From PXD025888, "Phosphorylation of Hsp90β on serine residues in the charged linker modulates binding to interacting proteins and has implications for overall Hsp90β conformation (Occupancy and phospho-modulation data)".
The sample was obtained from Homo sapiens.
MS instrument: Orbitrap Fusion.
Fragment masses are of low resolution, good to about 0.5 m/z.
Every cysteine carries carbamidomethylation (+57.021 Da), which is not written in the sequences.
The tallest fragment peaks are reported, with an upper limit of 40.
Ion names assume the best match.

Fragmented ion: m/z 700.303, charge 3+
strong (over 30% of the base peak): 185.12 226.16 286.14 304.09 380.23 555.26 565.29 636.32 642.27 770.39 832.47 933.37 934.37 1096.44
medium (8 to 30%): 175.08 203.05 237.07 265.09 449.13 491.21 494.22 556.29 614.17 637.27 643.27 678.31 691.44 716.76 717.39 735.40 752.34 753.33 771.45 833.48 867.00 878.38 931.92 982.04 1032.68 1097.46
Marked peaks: -
Sequence: no peptide assigned